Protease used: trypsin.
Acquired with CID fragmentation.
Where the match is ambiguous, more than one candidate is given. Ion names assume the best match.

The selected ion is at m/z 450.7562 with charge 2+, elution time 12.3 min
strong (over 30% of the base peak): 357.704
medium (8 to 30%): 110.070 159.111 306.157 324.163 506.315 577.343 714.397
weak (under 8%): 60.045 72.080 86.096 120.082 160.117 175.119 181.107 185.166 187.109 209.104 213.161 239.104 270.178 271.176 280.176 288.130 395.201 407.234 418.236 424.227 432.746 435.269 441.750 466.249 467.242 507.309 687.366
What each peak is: a1 = 60.045 | imm V = 72.080 | imm L/I = 86.096 | imm H = 110.070 | imm F = 120.082 | a2 = 159.111 | y1 = 175.119 | internal HA-CO = 181.107 | b2 = 187.109 | internal HA = 209.104 | y2-NH3 = 271.176 | b3-H2O = 306.157 | b3 = 324.163 | y6 2+ = 357.704 | b4 = 395.201 | y7 2+ = 407.234 | y3-NH3 = 418.236 | y3 = 435.269 | parent-H2O 2+ = 441.750 | b5 = 466.249 | y4 = 506.315 | y5 = 577.343 | y6 = 714.397
Candidates:
- SVHAAFIR, probability 99%
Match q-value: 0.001